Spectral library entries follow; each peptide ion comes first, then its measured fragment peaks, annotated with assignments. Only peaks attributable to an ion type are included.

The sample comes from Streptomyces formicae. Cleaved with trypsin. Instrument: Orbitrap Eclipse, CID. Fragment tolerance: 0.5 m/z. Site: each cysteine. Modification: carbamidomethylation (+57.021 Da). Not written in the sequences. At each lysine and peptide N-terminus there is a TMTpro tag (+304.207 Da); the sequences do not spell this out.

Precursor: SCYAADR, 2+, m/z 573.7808
175.06	17	y1
344.14	4	y3-NH3
392.20	4	b1
552.31	8	b2
564.91	46	prec-H2O²⁺
715.38	10	b3
755.37	4	y6
786.40	17	b4
857.38	14	b5
972.46	100	b6
973.38	8	b6 isotope
ID confidence: 99%

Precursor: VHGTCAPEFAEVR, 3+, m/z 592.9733
274.15	22	y2
299.67	10	b3²⁺
350.19	17	b4²⁺
375.72	7	y6²⁺
404.25	10	b1
424.19	27	y7²⁺
430.18	33	b5²⁺
456.72	17	b6-H2O²⁺
465.73	58	b6²⁺
474.26	7	y4
541.29	31	b2
542.30	8	b2 isotope
578.76	7	b8²⁺
587.02	53	prec-H2O³⁺
598.37	10	b3
609.82	7	y11-H2O²⁺
621.32	12	y5
671.41	7	a4
743.30	18	b11-H2O²⁺
750.36	7	y6
752.47	42	b11²⁺
847.44	100	y7
848.42	38	y7 isotope
918.43	19	y8
919.52	7	y8 isotope
930.45	13	b6
1078.48	11	y9
ID confidence: 99%